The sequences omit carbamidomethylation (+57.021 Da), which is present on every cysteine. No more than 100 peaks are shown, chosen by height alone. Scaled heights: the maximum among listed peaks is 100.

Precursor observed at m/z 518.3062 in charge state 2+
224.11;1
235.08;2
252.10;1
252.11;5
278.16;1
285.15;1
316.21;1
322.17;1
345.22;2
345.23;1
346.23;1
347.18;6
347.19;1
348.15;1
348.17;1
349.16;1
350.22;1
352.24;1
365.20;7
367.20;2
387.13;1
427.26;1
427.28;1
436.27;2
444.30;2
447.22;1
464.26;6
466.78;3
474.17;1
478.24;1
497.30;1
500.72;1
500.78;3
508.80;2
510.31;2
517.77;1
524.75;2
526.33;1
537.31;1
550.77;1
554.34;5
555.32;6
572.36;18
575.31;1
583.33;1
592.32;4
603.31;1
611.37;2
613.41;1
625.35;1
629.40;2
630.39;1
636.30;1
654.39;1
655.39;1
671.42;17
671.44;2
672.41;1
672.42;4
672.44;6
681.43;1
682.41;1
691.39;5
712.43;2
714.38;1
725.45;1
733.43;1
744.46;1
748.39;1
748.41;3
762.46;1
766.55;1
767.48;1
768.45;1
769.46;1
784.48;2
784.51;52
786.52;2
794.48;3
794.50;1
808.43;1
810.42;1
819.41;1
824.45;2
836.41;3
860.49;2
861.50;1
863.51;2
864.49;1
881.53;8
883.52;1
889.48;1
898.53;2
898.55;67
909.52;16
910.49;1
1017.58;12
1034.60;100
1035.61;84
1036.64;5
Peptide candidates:
#1 HNLVQVGIR (0.99)
Modifications: none | Elemental formula: C45H78N16O12 | Calculated monoisotopic mass: 1034.5985 Da | Precursor error: -0.6 ppm | Explained intensity: 56% | Bonds covered: 7 of 8 | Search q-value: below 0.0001 | From protein: Agmatinase (speB, A0A3M7LBE3) | Position in protein: 156-164 | Neutral mass: 1034.598 Da | Order taken from the database: I8-R9
Marked peaks: a2 (224.11), b2-NH3 (235.08), b2 (252.11), y3 (345.22), b3-H2O (347.18), b3-NH3 (348.17), b3 (365.20), y4-NH3 (427.26), a4 (436.27), y4 (444.30), b4 (464.26), y5-NH3 (555.32), y5 (572.36), b5 (592.32), y6-NH3 (654.39), y6-NH3 isotope (655.39), y6 (671.42), y6 isotope (672.42), b6 (691.39), b7 (748.41), y7-NH3 (767.48), y7 (784.51), y8-NH3 (881.53), y8 (898.55), p (1035.61)

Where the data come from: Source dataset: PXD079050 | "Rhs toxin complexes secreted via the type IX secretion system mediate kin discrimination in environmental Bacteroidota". Biological source: Chryseobacterium nematophagum. Experimental condition: material: culture supernatant (secreted proteins); genotype: wild type; time: overnight culture; extract: TCA precipitation. Enzymatic digestion was performed using trypsin. What were the spectra measured on? timsTOF HT.